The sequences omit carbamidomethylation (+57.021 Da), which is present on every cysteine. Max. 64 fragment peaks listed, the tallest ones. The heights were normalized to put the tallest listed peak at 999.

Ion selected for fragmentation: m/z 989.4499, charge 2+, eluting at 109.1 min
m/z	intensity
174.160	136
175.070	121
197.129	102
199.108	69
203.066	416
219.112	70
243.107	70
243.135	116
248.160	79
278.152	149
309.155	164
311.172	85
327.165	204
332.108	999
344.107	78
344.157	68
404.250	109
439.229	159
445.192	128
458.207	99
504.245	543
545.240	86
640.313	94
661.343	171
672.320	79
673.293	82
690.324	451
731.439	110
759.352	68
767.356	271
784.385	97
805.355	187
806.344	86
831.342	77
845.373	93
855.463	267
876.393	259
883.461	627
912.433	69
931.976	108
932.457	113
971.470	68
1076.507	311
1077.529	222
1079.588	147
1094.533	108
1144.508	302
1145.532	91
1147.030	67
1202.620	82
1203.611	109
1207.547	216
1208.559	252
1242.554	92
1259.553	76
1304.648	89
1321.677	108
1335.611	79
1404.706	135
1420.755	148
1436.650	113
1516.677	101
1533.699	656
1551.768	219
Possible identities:
  SDELPTQMSIADWPEMK	99%
Theoretical neutral mass: 1976.8860 Da | Bonds covered: 12 of 16 | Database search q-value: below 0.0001 | Protein match: Alpha-methylacyl-CoA racemase (LOC100758278, A0A3L7I507) | Species: Cricetulus griseus | Order taken from the database: S1-D2, S9-I10, P14-E15, M16-K17
Matched peaks: a(2) = 175.070, int. PT = 199.108, b(2) = 203.066, int. EL = 243.135, y(2) = 278.152, int. PTQ-H2O = 309.155, int. PTQ = 327.165, b(3) = 332.108, b(4) = 445.192, int. PTQM = 458.207, y(4) = 504.245, int. PTQMS = 545.240, y(5)-H2O = 672.320, y(5)-NH3 = 673.293, y(5) = 690.324, y(13) 2+ = 767.356, y(6) = 805.355, y(7) = 876.393, y(8)-H2O = 971.470, y(9) = 1076.507, y(10) = 1207.547, y(10) 13C = 1208.559, y(11) = 1335.611, y(12) = 1436.650, y(13)-NH3 = 1516.677, y(13) = 1533.699

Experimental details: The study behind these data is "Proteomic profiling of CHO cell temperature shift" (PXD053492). The sample under study is from Cricetulus griseus. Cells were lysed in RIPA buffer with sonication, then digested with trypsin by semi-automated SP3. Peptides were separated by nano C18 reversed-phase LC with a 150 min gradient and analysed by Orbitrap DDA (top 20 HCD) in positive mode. Recorded for this sample: strain: CHO-K1 (monoclonal antibody producing); material: cells; medium: SFM-II; treatment: temperature shift to 31 °C. Proteolytic enzyme: trypsin. Acquired on Orbitrap Eclipse with HCD.